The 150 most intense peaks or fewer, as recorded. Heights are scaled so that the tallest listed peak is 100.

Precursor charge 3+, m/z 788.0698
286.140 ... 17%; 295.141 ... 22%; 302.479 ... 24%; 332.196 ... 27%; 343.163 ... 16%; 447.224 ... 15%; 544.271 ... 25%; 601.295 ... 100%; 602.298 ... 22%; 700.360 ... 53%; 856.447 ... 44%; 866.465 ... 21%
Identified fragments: b3 286.140 | y4 332.196 | b4 343.163 | y5 447.224 | y6 544.271 | y7 601.295 | y7 M+1 602.298 | y8 700.360 | y10 856.447 | b9-H2O 866.465
ID: AVDGIDLTVPAGSFYGVVGPN(deam)GAGK
Confidence in the match: high
Not ruled out: n/a
Formula: C106H164N26O35
Intensity explained: 88%
Observed mass: 2361.188 Da

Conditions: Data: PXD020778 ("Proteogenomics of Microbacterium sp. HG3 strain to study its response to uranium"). Biological source: Microbacterium sp. The proteins were cleaved with trypsin. Acquisition was done on Q Exactive HF.